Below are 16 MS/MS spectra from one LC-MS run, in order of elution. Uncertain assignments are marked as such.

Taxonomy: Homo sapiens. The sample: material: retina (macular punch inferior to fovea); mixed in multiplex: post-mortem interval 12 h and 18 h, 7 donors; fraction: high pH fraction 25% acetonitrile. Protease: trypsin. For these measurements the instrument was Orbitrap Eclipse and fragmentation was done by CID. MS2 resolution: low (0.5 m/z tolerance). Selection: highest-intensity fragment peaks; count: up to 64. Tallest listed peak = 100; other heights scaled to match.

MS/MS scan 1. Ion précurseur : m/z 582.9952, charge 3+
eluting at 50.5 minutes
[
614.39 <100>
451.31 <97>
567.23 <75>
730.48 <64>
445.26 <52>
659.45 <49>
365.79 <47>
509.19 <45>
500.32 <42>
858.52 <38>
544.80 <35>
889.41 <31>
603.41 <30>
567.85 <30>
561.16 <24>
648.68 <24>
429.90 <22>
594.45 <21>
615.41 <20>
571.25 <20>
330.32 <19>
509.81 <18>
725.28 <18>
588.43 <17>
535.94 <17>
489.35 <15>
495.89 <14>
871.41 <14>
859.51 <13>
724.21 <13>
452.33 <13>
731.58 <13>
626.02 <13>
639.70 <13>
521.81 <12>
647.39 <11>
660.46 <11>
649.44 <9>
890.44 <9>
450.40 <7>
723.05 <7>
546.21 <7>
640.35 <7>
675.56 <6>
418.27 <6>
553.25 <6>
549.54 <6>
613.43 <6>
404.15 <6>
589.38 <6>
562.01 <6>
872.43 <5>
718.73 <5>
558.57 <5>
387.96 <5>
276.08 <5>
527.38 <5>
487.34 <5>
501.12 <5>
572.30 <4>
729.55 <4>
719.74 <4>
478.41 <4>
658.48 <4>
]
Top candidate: [+304.2071]-IAVAAQN[+0.9840]C[+57.0215]YK[+304.2071]
Estimated confidence: almost certain
Fragment assignments:
451.31	y1+
614.39	y2+
889.41	y4+
445.26	y4++
509.19	y5++
544.80	y6++
418.27	b1+
489.35	b2+
588.43	b3+
659.45	b4+
730.48	b5+
365.79	b5++
858.52	b6+
429.90	b6++
487.34	b7++
567.23	b8++
871.41	y4-H2O+
478.41	b7-H2O++
452.33	y1+ isotope
589.38	b3+ isotope
615.41	y2+ isotope
660.46	b4+ isotope
731.58	b5+ isotope
859.51	b6+ isotope
890.44	y4+ isotope

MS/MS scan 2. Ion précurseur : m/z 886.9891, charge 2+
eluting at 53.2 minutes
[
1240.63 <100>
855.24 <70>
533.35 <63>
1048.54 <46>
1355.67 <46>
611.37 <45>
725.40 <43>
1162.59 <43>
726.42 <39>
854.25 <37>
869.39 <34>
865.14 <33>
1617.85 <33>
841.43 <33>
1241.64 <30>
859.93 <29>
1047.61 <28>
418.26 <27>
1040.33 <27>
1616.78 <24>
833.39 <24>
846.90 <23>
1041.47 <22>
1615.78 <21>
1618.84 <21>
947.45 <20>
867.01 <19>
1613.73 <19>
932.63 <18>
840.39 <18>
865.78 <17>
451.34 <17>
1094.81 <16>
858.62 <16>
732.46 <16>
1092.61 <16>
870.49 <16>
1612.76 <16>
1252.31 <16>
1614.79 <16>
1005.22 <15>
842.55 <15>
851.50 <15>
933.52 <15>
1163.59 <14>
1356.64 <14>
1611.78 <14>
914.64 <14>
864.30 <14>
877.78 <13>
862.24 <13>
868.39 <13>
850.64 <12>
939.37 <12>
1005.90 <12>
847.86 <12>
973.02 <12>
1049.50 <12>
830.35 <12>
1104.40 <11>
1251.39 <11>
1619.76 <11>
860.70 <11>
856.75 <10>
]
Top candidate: [+304.2071]-INSITVDN[+0.9840]C[+57.0215]K[+304.2071]
Estimated confidence: more likely than not
Other candidates: [+304.2071]-IN[+0.9840]SITVDNC[+57.0215]K[+304.2071] [less likely]
Fragment assignments (first sequence):
451.34	y1+
611.37	y2+
726.42	y3+
841.43	y4+
1041.47	y6+
1241.64	y8+
1355.67	y9+
418.26	b1+
732.46	b4+
833.39	b5+
932.63	b6+
1047.61	b7+
1162.59	b8+
914.64	b6-H2O+
842.55	y4+ isotope
1163.59	b8+ isotope
1356.64	y9+ isotope

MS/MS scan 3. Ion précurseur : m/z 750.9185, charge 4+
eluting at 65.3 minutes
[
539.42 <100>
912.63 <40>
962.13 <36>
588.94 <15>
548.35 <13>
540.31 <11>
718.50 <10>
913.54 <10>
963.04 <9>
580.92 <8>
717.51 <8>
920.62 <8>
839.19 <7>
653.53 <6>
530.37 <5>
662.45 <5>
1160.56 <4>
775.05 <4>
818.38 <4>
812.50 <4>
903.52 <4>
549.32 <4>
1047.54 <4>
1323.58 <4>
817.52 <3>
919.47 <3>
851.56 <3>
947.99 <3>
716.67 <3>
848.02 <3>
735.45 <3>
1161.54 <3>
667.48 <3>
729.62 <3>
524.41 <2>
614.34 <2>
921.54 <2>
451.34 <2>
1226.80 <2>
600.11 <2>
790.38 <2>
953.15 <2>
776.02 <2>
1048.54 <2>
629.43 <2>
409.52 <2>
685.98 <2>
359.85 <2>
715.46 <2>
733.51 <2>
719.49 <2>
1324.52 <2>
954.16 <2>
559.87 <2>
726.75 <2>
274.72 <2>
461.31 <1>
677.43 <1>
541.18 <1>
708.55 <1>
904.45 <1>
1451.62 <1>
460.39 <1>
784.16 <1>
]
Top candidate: [+304.2071]-NEELEQLYQDQEVPK[+304.2071]PK[+304.2071] picked at isotope +1
Estimated confidence: almost certain
Fragment assignments:
451.34	y1+
548.35	y2+
539.42	y4++
588.94	y5++
920.62	y10++
790.38	b4+
919.47	b5+
1047.54	b6+
1160.56	b7+
580.92	b7++
1323.58	b8+
662.45	b8++
848.02	b11++
912.63	b12++
962.13	b13++
903.52	b12-H2O++
717.51	b9-H2O++ or y7++
549.32	y2+ isotope
1048.54	b6+ isotope
1161.54	b7+ isotope
1324.52	b8+ isotope

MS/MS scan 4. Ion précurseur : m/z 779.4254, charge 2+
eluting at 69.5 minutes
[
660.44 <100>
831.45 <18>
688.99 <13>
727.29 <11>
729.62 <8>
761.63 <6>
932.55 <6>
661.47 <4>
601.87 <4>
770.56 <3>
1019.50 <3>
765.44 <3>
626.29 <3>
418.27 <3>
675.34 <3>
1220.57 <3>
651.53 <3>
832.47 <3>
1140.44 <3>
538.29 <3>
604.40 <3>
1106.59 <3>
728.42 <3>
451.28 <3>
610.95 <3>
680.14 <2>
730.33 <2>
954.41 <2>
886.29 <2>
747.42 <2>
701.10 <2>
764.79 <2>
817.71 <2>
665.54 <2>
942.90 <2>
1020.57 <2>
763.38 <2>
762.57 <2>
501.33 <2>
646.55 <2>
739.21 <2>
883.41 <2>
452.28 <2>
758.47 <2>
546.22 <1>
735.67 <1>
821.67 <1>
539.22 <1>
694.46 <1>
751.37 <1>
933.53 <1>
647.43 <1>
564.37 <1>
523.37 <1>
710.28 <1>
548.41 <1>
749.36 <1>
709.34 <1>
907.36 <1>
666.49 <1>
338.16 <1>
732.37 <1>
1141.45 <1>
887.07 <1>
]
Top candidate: [+304.2071]-ISVAGVTSSNVGY
Estimated confidence: almost certain
Fragment assignments:
626.29	y6+
727.29	y7+
954.41	y10+
1140.44	y12+
418.27	b1+
604.40	b3+
675.34	b4+
831.45	b6+
932.55	b7+
1019.50	b8+
1106.59	b9+
1220.57	b10+
770.56	p-H2O++
728.42	y7+ isotope
832.47	b6+ isotope
933.53	b7+ isotope
1020.57	b8+ isotope
1141.45	y12+ isotope

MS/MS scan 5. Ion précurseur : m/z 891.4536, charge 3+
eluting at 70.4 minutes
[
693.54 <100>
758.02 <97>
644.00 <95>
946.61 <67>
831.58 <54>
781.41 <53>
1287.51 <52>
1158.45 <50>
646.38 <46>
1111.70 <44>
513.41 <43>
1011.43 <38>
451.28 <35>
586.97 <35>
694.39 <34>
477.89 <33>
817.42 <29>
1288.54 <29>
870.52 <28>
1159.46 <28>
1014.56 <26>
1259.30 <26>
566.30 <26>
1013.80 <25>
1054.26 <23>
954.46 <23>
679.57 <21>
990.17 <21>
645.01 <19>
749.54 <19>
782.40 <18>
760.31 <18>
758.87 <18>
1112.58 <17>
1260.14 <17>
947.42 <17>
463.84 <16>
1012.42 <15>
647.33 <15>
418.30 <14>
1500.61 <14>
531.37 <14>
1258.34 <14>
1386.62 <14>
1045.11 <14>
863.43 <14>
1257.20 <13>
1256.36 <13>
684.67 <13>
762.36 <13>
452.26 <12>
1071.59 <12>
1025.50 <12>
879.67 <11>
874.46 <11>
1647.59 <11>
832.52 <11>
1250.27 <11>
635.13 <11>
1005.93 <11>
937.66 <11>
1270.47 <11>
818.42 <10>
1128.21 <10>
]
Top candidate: [+304.2071]-ILNN[+0.9840]GHAFNVEFDDSQDK[+304.2071]
Estimated confidence: about even
Other candidates: [+304.2071]-ILN[+0.9840]NGHAFNVEFDDSQDK[+304.2071] [less likely]
Fragment assignments (first sequence):
451.28	y1+
566.30	y2+
694.39	y3+
781.41	y4+
1011.43	y6+
1158.45	y7+
1287.51	y8+
1386.62	y9+
1500.61	y10+
1647.59	y11+
1014.56	y15++
1071.59	y16++
1128.21	y17++
418.30	b1+
531.37	b2+
760.31	b4+
817.42	b5+
954.46	b6+
477.89	b6++
1025.50	b7+
513.41	b7++
586.97	b8++
644.00	b9++
693.54	b10++
758.02	b11++
831.58	b12++
946.61	b14++
990.17	b15++
1054.26	b16++
1111.70	b17++
1045.11	b16-H2O++
452.26	y1+ isotope
782.40	y4+ isotope
818.42	b5+ isotope
1012.42	y6+ isotope
1159.46	y7+ isotope
1288.54	y8+ isotope

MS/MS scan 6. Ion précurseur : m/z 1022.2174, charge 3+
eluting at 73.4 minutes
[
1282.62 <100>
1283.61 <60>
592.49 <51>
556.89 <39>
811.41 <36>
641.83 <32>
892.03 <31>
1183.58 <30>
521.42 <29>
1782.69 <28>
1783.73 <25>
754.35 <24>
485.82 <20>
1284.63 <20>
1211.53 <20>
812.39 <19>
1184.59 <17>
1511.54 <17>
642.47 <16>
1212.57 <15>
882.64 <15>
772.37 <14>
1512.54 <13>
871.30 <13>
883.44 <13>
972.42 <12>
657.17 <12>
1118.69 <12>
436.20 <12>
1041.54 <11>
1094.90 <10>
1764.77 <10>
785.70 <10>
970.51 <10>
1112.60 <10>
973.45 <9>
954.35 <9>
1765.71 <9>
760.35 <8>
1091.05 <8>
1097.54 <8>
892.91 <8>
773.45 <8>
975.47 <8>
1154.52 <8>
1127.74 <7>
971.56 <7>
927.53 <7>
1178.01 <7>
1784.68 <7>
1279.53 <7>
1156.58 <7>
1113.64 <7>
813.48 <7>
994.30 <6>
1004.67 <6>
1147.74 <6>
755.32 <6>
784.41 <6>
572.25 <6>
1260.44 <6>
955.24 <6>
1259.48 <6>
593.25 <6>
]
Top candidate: [+304.2071]-PVEAAVVAAAVPSSGSGVGGGGTAGPGTGGLPR
Estimated confidence: highly likely
Fragment assignments:
657.17	y7+
754.35	y8+
811.41	y9+
1154.52	y14+
1211.53	y15+
1511.54	y19+
1782.69	y22+
892.03	y22++
772.37	b5+
871.30	b6+
436.20	b6++
970.51	b7+
485.82	b7++
1112.60	b9+
556.89	b9++
1183.58	b10+
592.49	b10++
641.83	b11++
927.53	b18++
1127.74	b24++
1764.77	y22-H2O+
975.47	b20-H2O++
1118.69	b24-H2O++
1041.54	b8+ or b22++
1282.62	b11+ or y31++
755.32	y8+ isotope
773.45	b5+ isotope
812.39	y9+ isotope
971.56	b7+ isotope
1113.64	b9+ isotope
1184.59	b10+ isotope
1212.57	y15+ isotope
1512.54	y19+ isotope
1765.71	y22-H2O+ isotope
1783.73	y22+ isotope

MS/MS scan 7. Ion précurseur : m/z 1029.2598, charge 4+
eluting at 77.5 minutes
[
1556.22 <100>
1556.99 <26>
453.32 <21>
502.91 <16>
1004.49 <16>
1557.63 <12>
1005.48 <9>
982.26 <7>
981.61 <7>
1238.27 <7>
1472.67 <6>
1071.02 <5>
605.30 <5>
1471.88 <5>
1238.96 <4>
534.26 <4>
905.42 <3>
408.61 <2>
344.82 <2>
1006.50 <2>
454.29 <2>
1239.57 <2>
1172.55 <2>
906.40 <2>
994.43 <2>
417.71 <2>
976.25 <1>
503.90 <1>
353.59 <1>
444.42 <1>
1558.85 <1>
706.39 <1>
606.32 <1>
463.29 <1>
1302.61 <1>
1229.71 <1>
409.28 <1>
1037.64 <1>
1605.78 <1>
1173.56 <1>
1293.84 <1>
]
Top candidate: [+304.2071]-SAAATQAVPAPNQQPEVFC[+57.0215]NQIFINNEWHDAVSR
Estimated confidence: highly likely
Fragment assignments:
1238.27	y20++
1471.88	y24++
981.61	y24+++
1556.22	y26++
534.26	b3+
605.30	b4+
905.42	b7+
453.32	b7++
1004.49	b8+
502.91	b8++
1172.55	b10+
606.32	b4+ isotope
906.40	b7+ isotope
1005.48	b8+ isotope
1173.56	b10+ isotope

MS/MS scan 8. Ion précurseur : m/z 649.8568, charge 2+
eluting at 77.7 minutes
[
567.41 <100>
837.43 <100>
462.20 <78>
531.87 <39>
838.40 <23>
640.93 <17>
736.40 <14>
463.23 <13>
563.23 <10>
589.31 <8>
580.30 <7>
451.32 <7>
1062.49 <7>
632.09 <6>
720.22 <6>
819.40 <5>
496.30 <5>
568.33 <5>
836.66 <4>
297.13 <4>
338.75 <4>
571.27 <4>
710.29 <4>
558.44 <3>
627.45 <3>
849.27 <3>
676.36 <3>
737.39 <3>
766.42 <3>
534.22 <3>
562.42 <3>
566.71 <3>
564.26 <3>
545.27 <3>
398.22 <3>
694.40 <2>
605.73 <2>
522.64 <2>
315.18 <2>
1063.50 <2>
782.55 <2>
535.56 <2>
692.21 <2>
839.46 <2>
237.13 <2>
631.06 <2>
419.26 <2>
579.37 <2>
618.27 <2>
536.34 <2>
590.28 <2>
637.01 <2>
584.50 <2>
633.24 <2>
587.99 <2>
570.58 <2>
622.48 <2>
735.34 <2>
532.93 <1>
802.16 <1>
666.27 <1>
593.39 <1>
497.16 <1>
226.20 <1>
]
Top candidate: [+304.2071]-AGGVFTPGAAF
Estimated confidence: highly likely
Fragment assignments:
462.20	y5+
563.23	y6+
710.29	y7+
589.31	b4+
736.40	b5+
837.43	b6+
1062.49	b9+
545.27	y6-H2O+
692.21	y7-H2O+
571.27	b4-H2O+
819.40	b6-H2O+
640.93	p-H2O++
463.23	y5+ isotope
564.26	y6+ isotope
590.28	b4+ isotope
737.39	b5+ isotope
838.40	b6+ isotope
1063.50	b9+ isotope

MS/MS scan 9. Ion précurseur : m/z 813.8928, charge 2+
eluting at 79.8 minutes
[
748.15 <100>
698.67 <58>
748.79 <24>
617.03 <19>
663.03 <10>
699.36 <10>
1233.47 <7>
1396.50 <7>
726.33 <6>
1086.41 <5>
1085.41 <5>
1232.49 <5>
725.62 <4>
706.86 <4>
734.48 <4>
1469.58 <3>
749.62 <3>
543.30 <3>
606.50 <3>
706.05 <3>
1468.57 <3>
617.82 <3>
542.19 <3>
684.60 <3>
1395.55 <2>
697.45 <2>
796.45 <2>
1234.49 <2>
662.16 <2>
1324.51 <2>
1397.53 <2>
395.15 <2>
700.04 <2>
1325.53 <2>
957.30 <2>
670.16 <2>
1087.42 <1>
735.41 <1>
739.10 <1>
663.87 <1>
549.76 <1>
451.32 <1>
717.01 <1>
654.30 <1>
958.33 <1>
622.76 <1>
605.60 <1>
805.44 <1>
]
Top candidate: [+304.2071]-YTDC[+57.0215]LQFYVN
Estimated confidence: highly likely
Fragment assignments:
395.15	y3+
542.19	y4+
1085.41	b6+
1232.49	b7+
1395.55	b8+

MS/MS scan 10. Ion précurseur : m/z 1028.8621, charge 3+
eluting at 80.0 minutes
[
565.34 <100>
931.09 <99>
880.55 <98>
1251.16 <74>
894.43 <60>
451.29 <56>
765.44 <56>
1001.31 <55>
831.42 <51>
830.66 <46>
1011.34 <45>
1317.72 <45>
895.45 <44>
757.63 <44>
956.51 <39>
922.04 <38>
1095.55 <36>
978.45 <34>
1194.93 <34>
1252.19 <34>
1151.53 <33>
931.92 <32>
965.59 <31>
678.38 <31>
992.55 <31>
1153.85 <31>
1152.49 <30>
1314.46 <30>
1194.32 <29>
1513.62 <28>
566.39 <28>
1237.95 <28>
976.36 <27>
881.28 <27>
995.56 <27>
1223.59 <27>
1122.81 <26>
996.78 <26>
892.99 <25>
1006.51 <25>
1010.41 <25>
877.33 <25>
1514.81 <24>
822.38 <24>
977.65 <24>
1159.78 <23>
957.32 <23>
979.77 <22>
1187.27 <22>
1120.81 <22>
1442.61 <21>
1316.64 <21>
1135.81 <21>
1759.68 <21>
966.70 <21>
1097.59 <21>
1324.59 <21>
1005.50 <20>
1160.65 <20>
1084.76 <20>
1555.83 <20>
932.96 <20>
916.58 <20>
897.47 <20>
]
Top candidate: [+304.2071]-TSTSNVEQYQAM[+15.9949]VTSLEESLNK[+304.2071] picked at isotope +1
Estimated confidence: highly likely
Fragment assignments:
451.29	y1+
565.34	y2+
678.38	y3+
765.44	y4+
1223.59	y8+
1324.59	y9+
1151.53	b8+
1314.46	b9+
1442.61	b10+
1513.62	b11+
757.63	b11++
830.66	b12++
1759.68	b13+
880.55	b13++
931.09	b14++
922.04	b14-H2O++
965.59	b15-H2O++
1251.16	b20-H2O++
822.38	b12-H2O++ or b12-NH3++
894.43	y5+ or b6+
1005.50	b7-H2O+ or y6-H2O+
1006.51	y6-NH3+ or b7-NH3+
1095.55	y16++ or b17++
566.39	y2+ isotope
1514.81	b11+ isotope

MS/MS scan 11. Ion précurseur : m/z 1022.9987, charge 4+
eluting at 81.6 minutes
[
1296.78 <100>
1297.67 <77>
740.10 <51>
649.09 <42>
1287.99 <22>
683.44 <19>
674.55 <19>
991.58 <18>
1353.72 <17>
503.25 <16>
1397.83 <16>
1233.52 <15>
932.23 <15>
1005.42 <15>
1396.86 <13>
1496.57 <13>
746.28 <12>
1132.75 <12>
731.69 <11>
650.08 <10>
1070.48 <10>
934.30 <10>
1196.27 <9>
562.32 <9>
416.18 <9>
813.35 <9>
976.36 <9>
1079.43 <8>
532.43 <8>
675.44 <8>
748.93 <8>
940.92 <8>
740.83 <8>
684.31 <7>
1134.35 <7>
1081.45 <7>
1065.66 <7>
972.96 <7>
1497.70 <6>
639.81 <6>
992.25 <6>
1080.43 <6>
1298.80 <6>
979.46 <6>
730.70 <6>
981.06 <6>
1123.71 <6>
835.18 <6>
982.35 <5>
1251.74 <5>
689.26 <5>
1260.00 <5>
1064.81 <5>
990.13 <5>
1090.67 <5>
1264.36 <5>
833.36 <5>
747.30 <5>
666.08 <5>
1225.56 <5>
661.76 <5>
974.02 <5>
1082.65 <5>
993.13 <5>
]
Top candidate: [+304.2071]-SAVSPSTFNTSIPTNAVSVVSSVDSAQASDMGGESPGSR picked at isotope +1
Estimated confidence: highly likely
Fragment assignments:
416.18	y4+
503.25	y5+
689.26	y7+
746.28	y8+
992.25	y10+
1079.43	y11+
1296.78	y27++
562.32	b3+
833.36	b6+
934.30	b7+
1081.45	b8+
1132.75	b20++
1123.71	b20-H2O++
649.09	b4+ or b10++
1287.99	y27-NH3++ or y27-H2O++
1396.86	y29++ or b26-H2O++
1496.57	b12+ or b28-H2O++
747.30	y8+ isotope
993.13	y10+ isotope
1080.43	y11+ isotope
1082.65	b8+ isotope

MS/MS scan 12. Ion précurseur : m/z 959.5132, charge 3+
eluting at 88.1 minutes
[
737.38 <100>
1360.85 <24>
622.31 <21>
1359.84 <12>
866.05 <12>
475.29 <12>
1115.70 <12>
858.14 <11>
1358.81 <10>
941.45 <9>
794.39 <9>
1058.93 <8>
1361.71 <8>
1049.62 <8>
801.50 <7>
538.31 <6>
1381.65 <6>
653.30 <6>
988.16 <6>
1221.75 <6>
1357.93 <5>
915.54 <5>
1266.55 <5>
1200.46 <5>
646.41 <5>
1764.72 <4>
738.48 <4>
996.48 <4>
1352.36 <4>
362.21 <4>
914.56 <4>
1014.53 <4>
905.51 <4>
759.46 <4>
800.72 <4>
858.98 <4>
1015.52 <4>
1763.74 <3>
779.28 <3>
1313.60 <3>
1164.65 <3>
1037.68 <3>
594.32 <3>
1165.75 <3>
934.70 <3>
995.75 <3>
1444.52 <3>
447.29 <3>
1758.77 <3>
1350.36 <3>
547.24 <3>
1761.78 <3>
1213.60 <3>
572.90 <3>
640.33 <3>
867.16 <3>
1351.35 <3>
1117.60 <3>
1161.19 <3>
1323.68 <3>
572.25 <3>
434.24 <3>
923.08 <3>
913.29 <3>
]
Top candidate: [+304.2071]-ELVLSSPEDLTQDFEEMK[+304.2071]R picked at isotope +2
Estimated confidence: more likely than not
Other candidates: [+304.2071]-ELVLSSPEDLTQ[+0.9840]DFEEMK[+304.2071]R picked at isotope +1 [less likely]
Fragment assignments (first sequence):
996.48	y5+
923.08	y12++
1058.93	y15++
1164.65	y17++
434.24	b1+
547.24	b2+
646.41	b3+
759.46	b4+
915.54	b6-H2O+
1359.84	a10+

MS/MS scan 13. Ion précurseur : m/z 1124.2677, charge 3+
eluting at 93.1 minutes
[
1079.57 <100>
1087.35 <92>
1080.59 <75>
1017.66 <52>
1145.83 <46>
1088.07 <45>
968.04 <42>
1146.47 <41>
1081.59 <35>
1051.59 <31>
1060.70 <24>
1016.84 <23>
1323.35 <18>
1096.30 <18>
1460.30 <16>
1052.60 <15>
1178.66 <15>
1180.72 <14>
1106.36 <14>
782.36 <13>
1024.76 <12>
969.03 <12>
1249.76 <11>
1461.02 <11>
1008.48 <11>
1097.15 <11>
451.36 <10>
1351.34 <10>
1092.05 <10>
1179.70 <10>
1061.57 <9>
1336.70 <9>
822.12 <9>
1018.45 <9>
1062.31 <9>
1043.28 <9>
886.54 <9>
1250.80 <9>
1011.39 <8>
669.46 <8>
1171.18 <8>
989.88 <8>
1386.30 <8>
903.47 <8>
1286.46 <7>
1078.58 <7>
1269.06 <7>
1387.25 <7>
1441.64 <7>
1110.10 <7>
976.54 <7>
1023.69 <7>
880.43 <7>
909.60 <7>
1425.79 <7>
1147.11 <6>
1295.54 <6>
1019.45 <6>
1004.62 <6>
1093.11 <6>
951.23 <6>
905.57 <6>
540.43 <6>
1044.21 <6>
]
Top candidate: [+304.2071]-VDIDDHTDLAIEYEVSAVPTVLAM[+15.9949]K[+304.2071] picked at isotope +2
Estimated confidence: highly likely
Fragment assignments:
451.36	y1+
669.46	y3+
782.36	y4+
1079.57	y7+
540.43	y7++
1178.66	y8+
1249.76	y9+
1336.70	y10+
1425.79	y23++
1016.84	b15++
1060.70	b16++
1096.30	b17++
1145.83	b18++
1386.30	b23++
976.54	y15-H2O++
1051.59	b16-H2O++
1080.59	y7+ isotope
1179.70	y8+ isotope
1250.80	y9+ isotope

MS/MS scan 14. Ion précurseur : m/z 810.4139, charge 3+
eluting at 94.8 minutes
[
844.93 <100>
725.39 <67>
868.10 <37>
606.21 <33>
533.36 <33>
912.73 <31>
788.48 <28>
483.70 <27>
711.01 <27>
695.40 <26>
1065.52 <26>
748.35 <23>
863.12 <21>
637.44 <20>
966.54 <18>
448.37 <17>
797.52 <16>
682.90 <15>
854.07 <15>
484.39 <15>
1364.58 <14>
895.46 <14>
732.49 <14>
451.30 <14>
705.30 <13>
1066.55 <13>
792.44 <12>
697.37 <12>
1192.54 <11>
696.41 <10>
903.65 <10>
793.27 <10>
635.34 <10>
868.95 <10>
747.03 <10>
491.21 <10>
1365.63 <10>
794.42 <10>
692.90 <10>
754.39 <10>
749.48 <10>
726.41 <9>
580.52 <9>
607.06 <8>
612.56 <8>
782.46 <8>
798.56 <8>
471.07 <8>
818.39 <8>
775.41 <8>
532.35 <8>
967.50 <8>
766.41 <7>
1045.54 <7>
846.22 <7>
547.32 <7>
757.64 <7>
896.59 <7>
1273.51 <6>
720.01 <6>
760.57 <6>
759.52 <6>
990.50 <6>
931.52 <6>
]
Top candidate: [+304.2071]-GDSALFAVN[+0.9840]GFNILVDGGSDR
Estimated confidence: highly likely
Fragment assignments:
491.21	y5+
606.21	y6+
705.30	y7+
818.39	y8+
931.52	y9+
1045.54	y10+
1192.54	y11+
1364.58	y13+
682.90	y13++
732.49	y14++
635.34	b4+
748.35	b5+
895.46	b6+
966.54	b7+
1065.52	b8+
533.36	b8++
692.90	b11++
863.12	b14++
912.73	b15++
797.52	b13-H2O++
854.07	b14-H2O++
903.65	b15-H2O++
607.06	y6+ isotope
749.48	b5+ isotope
896.59	b6+ isotope
967.50	b7+ isotope
1066.55	b8+ isotope
1365.63	y13+ isotope

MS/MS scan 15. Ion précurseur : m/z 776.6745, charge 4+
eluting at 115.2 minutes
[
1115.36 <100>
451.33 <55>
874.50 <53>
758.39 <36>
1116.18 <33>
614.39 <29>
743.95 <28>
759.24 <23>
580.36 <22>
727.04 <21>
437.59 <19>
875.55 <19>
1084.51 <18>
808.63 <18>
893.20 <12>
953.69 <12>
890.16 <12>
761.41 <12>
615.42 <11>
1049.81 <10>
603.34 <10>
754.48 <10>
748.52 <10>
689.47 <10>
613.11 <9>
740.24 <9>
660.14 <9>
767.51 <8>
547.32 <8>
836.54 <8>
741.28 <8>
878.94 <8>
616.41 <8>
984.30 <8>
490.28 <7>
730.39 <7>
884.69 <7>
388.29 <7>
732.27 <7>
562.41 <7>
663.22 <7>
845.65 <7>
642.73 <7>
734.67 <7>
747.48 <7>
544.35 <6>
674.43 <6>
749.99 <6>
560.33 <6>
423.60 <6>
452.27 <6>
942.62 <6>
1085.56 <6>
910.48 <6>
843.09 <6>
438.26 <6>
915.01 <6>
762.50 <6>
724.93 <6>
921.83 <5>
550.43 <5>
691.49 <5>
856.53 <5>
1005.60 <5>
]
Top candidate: [+304.2071]-QGLN[+0.9840]GVPILSEEELSLLDEFYK[+304.2071] picked at isotope +1
Estimated confidence: highly likely
Fragment assignments:
451.33	y1+
614.39	y2+
761.41	y3+
1005.60	y5+
845.65	y11++
953.69	y13++
1115.36	y16++
490.28	b2+
603.34	b3+
874.50	b6+
1084.51	b8+
893.20	b14++
1049.81	b17++
758.39	b5-NH3+
856.53	b6-H2O+
452.27	y1+ isotope
615.42	y2+ isotope
759.24	b5-NH3+ isotope
762.50	y3+ isotope
875.55	b6+ isotope
1085.56	b8+ isotope

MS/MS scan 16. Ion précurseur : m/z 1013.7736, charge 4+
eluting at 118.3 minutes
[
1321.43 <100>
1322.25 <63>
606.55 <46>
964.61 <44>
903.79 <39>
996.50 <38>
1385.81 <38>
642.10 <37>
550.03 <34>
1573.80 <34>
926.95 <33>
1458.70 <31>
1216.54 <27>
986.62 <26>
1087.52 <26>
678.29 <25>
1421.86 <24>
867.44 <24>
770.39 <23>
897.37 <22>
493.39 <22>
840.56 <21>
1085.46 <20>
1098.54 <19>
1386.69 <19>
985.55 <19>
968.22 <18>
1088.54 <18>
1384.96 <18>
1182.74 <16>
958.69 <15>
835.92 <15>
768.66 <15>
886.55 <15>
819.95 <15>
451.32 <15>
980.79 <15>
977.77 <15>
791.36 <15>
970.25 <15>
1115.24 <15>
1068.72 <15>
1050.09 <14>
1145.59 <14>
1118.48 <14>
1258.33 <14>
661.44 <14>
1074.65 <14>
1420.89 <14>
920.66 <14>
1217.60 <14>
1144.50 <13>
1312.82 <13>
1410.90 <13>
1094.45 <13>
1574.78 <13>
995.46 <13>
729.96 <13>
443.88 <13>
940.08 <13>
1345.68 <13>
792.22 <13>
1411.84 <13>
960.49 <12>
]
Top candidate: [+304.2071]-VQEPGAVLLAQPGEALAEASGDFISTQYILDC[+57.0215]VER picked at isotope +1
Estimated confidence: highly likely
Fragment assignments:
678.29	y5+
791.36	y6+
1087.52	y19++
1144.50	y20++
1321.43	y24++
1420.89	y26++
661.44	b3+
886.55	b6+
985.55	b7+
1098.54	b8+
550.03	b8++
606.55	b9++
642.10	b10++
1410.90	b11+
1118.48	b20++
1411.84	b11+ isotope